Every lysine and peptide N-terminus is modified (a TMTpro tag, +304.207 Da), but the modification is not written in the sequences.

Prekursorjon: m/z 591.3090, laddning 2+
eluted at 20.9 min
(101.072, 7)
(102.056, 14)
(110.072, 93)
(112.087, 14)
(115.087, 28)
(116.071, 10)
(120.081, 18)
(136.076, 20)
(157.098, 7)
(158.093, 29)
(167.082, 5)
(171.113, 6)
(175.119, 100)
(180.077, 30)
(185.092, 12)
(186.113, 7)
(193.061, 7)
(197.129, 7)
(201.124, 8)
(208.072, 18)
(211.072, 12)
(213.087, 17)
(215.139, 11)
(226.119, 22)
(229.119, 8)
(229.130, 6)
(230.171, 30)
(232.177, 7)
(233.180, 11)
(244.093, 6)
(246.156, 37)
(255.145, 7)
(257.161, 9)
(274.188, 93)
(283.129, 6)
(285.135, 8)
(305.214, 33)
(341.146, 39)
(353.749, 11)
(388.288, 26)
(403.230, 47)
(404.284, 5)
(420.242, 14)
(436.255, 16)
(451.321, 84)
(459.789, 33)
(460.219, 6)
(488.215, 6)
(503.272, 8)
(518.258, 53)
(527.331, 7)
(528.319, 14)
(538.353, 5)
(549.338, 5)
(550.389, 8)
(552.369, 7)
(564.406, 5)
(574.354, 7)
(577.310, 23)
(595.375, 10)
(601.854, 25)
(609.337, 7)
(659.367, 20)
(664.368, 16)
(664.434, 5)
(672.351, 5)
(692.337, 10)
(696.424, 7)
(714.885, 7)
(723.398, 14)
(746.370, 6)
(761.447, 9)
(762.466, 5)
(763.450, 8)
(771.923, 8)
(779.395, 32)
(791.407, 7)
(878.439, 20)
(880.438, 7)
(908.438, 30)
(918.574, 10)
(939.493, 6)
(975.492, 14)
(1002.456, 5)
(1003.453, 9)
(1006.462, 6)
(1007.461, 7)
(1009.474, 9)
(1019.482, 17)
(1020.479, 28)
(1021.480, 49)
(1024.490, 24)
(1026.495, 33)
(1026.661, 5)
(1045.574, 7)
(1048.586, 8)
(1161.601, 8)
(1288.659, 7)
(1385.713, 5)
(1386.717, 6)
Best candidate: MIDDEVR (90%)
PTMs: only the fixed ones | Calculated monoisotopic mass: 1180.6083 Da | Precursor mass error: -4.1 ppm | Share of listed intensity explained: 30% | Bond coverage: 6 of 6 | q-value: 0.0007 | Protein's organism: Mus musculus | Neutral mass: 1180.603 Da
Assigned peaks:
- E immonium, 102.056
- R-NH3 immonium, 112.087
- y1-NH3, 158.093
- y1, 175.119
- y2-NH3, 257.161
- y2, 274.188
- tag ion, 305.214
- y3, 403.230
- b1, 436.255
- y4, 518.258
- b2, 549.338
- b3, 664.368
- y6, 746.370
- b4, 779.395
- a5, 880.438
- b5, 908.438

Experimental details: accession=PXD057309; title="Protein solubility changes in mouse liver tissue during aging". The sample comes from Mus musculus. The sample: run type: fraction series; material: liver; fraction: 15. The peptides come from proteins digested with trypsin. Recorded with HCD fragmentation (instrument: Orbitrap Exploris 480).